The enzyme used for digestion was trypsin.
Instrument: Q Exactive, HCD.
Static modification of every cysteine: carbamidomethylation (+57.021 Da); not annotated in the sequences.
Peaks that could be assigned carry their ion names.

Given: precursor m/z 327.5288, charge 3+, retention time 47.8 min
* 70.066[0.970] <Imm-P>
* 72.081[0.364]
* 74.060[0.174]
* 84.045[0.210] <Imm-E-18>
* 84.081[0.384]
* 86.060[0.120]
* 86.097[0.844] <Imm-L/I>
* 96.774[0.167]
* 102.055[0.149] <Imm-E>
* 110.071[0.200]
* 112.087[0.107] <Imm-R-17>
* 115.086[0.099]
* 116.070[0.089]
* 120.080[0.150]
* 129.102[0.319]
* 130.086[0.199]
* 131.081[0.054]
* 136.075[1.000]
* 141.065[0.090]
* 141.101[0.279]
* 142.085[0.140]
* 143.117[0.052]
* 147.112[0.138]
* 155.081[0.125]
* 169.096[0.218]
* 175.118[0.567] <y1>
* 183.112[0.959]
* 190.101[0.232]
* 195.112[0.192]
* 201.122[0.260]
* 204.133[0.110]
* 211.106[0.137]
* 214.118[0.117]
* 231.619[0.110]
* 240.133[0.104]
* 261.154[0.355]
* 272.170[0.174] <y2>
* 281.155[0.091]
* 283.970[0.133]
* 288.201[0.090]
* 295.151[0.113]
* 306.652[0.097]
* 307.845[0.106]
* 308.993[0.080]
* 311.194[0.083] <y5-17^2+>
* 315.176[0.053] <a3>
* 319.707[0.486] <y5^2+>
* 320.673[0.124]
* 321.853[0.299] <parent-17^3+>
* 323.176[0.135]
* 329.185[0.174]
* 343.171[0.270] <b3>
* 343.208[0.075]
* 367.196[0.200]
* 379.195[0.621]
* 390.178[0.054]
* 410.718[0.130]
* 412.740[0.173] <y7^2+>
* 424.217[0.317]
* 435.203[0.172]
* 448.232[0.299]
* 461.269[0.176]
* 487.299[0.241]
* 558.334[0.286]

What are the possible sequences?
RGEPLRPR (95%)

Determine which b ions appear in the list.
b3.

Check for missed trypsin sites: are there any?
1, C-terminal to R1.

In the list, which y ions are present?
y1, y2, y5 and y7.